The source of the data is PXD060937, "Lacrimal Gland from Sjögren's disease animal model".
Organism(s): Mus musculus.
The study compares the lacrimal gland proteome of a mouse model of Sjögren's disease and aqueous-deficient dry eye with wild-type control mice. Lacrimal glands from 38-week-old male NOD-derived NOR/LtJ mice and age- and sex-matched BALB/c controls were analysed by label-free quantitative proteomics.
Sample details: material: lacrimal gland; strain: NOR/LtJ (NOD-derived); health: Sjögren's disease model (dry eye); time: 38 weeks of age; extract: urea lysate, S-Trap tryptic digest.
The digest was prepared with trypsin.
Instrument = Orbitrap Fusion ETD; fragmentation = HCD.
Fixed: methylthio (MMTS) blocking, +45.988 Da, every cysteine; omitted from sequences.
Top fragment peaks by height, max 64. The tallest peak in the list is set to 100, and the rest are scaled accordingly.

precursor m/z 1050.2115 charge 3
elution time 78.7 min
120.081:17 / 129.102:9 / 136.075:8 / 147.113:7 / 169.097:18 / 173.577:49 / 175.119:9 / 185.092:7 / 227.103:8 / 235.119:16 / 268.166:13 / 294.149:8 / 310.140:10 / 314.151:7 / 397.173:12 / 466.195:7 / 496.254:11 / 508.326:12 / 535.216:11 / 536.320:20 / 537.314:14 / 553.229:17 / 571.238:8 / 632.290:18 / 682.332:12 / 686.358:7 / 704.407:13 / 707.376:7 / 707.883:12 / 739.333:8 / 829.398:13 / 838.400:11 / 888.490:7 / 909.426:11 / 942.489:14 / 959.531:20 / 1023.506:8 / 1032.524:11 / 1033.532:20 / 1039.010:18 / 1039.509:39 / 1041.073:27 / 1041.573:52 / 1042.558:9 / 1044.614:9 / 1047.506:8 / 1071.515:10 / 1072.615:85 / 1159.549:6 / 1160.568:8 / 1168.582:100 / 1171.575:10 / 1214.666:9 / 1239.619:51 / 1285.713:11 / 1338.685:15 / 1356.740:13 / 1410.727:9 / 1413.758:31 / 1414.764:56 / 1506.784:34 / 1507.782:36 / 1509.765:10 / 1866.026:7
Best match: ALTLHPAPSALPPDSSSPAVAPELFWGTYR (99%)
Formula: C146H218N36O42 | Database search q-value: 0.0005 | From protein: Mannosyl-oligosaccharide glucosidase (Mogs, Q80UM7) | Protein positions: 69-98 | Taxon: Mus musculus
Annotated peaks: 120.081 F immonium | 136.075 Y immonium | 169.097 int(PA) | 175.119 y1 | 185.092 int(PS) | 227.103 int(PE) | 235.119 int(HP) | 268.166 b3-18 | 310.140 int(PPD) | 397.173 int(PPDS) | 496.254 y4 | 508.326 a5 | 536.320 b5 | 571.238 int(PPDSSS) | 682.332 y5 | 704.407 b7 | 829.398 y6 | 888.490 b9 | 942.489 y7 | 959.531 b10 | 1039.010 y19(2+) | 1039.509 y19(2+)+i | 1044.614 a11 | 1071.515 y8 | 1072.615 b11 | 1168.582 y9 | 1239.619 y10 | 1338.685 y11 | 1506.784 y13 | 1507.782 y13+i